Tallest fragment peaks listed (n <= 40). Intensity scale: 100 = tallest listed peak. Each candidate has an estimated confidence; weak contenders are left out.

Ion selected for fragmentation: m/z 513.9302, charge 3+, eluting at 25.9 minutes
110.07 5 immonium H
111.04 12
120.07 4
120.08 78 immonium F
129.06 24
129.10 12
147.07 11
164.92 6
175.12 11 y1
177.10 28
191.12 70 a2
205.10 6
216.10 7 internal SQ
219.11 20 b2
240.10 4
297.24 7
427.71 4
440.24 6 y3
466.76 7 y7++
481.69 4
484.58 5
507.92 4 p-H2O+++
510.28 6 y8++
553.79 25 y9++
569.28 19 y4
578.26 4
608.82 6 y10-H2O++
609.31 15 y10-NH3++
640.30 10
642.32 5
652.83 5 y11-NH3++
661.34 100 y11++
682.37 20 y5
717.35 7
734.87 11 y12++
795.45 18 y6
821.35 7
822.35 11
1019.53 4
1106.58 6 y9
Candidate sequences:
#1 AFSQSSHLIQ(+0.98)HQR | 0.95
Modifications: deamidation on Q10; Precursor mass error: +6.3 ppm; Explained intensity: 71%; Bonds covered: 10 of 12; Protein: Zinc finger protein 3 (ZNF3, P17036); Residues: 236-248; Taxon: Homo sapiens; Order not fixed by the main ion series: S3-Q4, H11-Q12

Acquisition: Sample: Homo sapiens. The digestion used trypsin. Frag. method: HCD.